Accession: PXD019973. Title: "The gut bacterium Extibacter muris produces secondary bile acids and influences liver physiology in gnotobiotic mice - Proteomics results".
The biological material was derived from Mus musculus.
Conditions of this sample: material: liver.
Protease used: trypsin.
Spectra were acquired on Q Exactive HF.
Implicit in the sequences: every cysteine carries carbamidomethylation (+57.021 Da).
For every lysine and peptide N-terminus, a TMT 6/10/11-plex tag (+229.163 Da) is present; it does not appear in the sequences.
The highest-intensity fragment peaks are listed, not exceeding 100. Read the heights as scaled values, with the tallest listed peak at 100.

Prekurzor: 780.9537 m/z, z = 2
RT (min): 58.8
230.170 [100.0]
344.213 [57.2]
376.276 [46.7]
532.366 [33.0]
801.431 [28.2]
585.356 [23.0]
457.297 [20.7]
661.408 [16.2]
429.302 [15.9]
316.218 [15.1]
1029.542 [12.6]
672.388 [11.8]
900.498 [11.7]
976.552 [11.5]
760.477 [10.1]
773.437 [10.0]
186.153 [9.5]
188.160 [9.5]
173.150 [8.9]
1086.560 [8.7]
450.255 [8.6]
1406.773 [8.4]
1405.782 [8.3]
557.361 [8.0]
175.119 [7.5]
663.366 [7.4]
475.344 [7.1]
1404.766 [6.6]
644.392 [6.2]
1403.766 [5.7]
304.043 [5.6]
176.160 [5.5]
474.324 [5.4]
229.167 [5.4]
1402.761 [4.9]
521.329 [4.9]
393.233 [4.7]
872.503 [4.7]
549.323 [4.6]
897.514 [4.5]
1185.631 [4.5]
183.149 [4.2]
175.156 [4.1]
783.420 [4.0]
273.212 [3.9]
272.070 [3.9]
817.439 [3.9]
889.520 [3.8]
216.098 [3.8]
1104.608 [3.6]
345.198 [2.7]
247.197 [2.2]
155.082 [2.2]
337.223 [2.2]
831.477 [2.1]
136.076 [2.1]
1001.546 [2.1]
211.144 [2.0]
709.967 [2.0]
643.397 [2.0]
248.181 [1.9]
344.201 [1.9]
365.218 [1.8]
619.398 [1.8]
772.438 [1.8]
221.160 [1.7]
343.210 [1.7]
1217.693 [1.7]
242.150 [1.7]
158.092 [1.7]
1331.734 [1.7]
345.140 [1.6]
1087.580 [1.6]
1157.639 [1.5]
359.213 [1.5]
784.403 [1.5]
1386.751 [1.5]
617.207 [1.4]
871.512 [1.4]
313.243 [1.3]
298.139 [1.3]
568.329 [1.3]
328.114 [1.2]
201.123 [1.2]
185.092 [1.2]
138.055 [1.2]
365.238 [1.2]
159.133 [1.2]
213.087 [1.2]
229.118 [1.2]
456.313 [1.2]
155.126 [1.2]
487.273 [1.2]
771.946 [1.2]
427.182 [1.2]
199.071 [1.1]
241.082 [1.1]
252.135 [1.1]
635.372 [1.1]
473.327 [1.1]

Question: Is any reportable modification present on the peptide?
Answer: Negative.

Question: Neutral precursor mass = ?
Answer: Neutral mass = 2 × (m/z − 1.00728) = 1559.893 Da.

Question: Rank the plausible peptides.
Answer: NLQSEVEGVK [0.99]

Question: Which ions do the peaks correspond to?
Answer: 201.123 = int. EV-CO; 216.098 = int. QS; 229.118 = int. EV; 230.170 = whole tag; 242.150 = int. LQ; 316.218 = a1; 344.213 = b1; 345.140 = int. QSE; 376.276 = y1; 429.302 = a2; 457.297 = b2; 475.344 = y2; 532.366 = y3; 557.361 = a3; 568.329 = b3-NH3; 585.356 = b3; 643.397 = y4-H2O; 644.392 = a4; 661.408 = y4; 672.388 = b4; 760.477 = y5; 771.946 = parent-H2O(2+); 772.438 = parent-NH3(2+); 773.437 = a5; 783.420 = b5-H2O; 784.403 = b5-NH3; 801.431 = b5; 871.512 = y6-H2O; 872.503 = a6; 889.520 = y6; 900.498 = b6; 976.552 = y7; 1001.546 = a7; 1029.542 = b7; 1086.560 = b8; 1087.580 = y8-NH3; 1104.608 = y8; 1157.639 = a9; 1185.631 = b9; 1217.693 = y9

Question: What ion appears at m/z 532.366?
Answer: That's y3 at m/z 532.366, in other words the last 3 residues (GVK), charge 1+.